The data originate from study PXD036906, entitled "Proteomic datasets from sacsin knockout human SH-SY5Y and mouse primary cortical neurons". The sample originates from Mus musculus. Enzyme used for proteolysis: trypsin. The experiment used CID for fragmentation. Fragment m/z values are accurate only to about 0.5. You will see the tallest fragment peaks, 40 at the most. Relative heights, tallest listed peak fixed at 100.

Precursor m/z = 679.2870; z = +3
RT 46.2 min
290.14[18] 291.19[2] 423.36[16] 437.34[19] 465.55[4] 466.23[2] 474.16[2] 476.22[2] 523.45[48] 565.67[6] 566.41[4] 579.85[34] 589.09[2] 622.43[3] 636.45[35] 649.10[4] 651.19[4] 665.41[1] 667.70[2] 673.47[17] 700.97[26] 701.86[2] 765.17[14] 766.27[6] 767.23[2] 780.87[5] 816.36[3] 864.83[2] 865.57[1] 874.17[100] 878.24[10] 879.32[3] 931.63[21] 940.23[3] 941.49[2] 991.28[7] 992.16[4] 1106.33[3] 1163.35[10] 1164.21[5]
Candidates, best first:
1. (tmt)-EC(cam)C(cam)H(cam)GDLLEC(cam)ADDR	moderate
2. (tmt)-E(cam)C(cam)C(cam)HGDLLEC(cam)ADDR	very weak
Measured neutral mass: 2034.839 Da
What each peak is (first sequence): y2 290.14, b4++ 437.34, b5++ 465.55, b6++ 523.45, b7++ 579.85, b8++ 636.45, a3 651.19, p-H2O+++ 673.47, b9++ 700.97, y6 765.17, y6 iso1 766.27, b10++ 780.87, b11++ 816.36, b12-H2O++ 864.83, b12++ 874.17, y7 878.24, y7 iso1 879.32, b13++ 931.63, y8 991.28, y8 iso1 992.16, y9 1106.33, y10 1163.35, y10 iso1 1164.21